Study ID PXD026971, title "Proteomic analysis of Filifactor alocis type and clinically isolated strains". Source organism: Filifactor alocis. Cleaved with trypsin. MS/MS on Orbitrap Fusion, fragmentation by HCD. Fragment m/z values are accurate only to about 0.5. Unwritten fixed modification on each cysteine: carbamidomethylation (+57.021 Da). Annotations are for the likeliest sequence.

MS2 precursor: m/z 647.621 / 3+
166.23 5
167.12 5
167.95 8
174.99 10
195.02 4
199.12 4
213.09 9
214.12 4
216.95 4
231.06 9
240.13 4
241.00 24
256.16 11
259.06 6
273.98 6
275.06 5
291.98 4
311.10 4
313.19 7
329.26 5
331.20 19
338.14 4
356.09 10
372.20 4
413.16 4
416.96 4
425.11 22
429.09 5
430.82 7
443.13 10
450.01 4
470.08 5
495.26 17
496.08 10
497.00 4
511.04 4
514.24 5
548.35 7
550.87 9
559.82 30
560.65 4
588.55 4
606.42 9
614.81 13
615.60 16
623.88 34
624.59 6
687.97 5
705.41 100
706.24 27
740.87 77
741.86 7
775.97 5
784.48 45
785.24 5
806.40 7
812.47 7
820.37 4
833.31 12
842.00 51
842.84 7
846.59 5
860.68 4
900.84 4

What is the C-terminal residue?
R = arginine.

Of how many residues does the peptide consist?
Length: 16 residues.

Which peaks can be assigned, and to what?
174.99 y1+ +R | 331.20 y2+ +R | 495.26 y8++ | 559.82 y9++ +E | 623.88 y10++ +Q | 705.41 y11++ +Y | 740.87 y12++ +A | 784.48 y13++ +S | 842.00 y14++ +D | 259.06 b2+ +EE | 313.19 y2-H2O+ | 550.87 y9-H2O++ | 614.81 y10-H2O++ | 241.00 b2-H2O+ | 356.09 b3-H2O+ | 443.13 b4-H2O+ | 514.24 b5-H2O+ | 231.06 a2+ or b4++ | 833.31 y14-NH3++ or y14-H2O++

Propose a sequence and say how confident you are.
* EEDSAYQEESDVLDRR [0.99]